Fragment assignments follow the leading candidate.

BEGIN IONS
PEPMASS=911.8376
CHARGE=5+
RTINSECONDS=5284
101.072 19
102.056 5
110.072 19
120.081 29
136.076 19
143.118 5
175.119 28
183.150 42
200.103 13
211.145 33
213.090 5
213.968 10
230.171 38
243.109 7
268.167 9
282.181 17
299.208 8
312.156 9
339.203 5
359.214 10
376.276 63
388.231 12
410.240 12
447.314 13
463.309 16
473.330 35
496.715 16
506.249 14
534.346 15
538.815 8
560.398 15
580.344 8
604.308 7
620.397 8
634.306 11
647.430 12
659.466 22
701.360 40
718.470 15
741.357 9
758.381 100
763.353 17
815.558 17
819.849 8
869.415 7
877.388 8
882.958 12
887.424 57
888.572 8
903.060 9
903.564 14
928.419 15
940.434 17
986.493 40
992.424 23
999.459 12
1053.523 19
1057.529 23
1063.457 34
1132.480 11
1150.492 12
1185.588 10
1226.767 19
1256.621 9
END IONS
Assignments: y1 (175.119), y3 (388.231), y5 (604.308), y6 (701.360), y7 (758.381), y8 (887.424), y9 (986.493), y10 (1057.529), y11 (1185.588), y12 (1256.621), b1 (359.214), b2 (506.249), b3 (634.306), b4 (763.353), b5 (877.388), b6 (992.424), b7 (1063.457), b8 (1150.492), y7-17 (741.357), y8-18 (869.415), b6-64 (928.419), b7-64 (999.459), b8-18 (1132.480), int PL-28 (183.150), int AQ (200.103), int PL (211.145), int QN (243.109), int PLA (282.181), int PLAQ (410.240), int PLAQAV (580.344), imm. Q (101.072), imm. E (102.056), imm. H (110.072), imm. F (120.081), imm. Y (136.076), intact tag (230.171)
Leading candidate: [TMT6plex]-EM[Oxidation]QENDASM[Oxidation]QNVVFDYLHATAFQGTPLAQAVEGPSENVR
Est. probability: 90%
Theoretical neutral mass: 4554.1270 Da
Backbone bonds with an ion: 18 of 38
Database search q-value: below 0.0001
Source protein: Cytochrome b-c1 complex subunit 1, mitochondrial (Uqcrc1, Q9CZ13)
Location: 171-209
Precursor neutral mass: 4554.152 Da

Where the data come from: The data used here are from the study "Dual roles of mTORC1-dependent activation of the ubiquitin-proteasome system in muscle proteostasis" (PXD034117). Taxon: Mus musculus. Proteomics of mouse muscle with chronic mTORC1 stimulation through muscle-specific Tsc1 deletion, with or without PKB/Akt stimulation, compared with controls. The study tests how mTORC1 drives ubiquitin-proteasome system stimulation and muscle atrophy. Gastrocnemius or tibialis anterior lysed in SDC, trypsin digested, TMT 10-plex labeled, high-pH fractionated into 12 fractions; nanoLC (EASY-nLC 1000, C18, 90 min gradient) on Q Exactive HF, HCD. Conditions of this sample: material: skeletal muscle. The digesting enzyme was trypsin. Spectra from Q Exactive HF.